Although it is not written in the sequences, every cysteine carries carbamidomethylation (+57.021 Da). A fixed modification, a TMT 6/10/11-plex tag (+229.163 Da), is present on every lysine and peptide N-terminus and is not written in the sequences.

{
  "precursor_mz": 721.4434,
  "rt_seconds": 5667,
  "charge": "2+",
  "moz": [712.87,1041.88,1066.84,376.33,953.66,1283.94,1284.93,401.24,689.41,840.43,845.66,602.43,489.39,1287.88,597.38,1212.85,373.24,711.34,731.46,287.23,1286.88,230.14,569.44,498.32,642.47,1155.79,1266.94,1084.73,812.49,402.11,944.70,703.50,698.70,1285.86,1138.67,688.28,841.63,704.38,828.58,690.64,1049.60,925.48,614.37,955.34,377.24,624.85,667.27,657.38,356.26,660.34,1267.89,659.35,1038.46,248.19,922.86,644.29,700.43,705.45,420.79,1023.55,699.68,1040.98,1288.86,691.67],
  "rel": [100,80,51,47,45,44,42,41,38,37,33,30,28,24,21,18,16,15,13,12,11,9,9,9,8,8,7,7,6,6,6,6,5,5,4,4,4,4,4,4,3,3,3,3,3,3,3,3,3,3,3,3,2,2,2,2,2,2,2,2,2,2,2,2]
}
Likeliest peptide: GNPVNELIK
Chance of being right: 0.99
Close rivals: none in contention
Modifications: only the fixed ones; Precursor error: +1.1 ppm; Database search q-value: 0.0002; Protein's organism: Paratrimastix pyriformis; Neutral mass: 1440.872 Da
Labelled peaks: 287.23 b(1), 373.24 a(2), 376.33 y(1), 377.24 y(1) isotope, 401.24 b(2), 402.11 b(2) isotope, 489.39 y(2), 498.32 b(3), 569.44 a(4) or y(8)-H2O++, 597.38 b(4), 602.43 y(3), 711.34 b(5), 712.87 parent-H2O++, 731.46 y(4), 812.49 a(6), 828.58 y(5)-NH3, 840.43 b(6), 845.66 y(5), 944.70 y(6), 953.66 b(7), 1041.88 y(7), 1049.60 b(8)-NH3, 1138.67 y(8)-NH3, 1155.79 y(8)

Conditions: Sample origin: Paratrimastix pyriformis. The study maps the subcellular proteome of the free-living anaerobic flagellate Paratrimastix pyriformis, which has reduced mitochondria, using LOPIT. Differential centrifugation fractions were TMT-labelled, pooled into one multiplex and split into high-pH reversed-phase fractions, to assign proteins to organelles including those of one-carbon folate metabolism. Sample details: material: cells; tmt channels: differential centrifugation subcellular fractions (LOPIT). Enzymatic digestion was performed using trypsin. Instrument used: Orbitrap Fusion. Fragmentation used: CID. Fragment masses are of low resolution, good to about 0.5 m/z.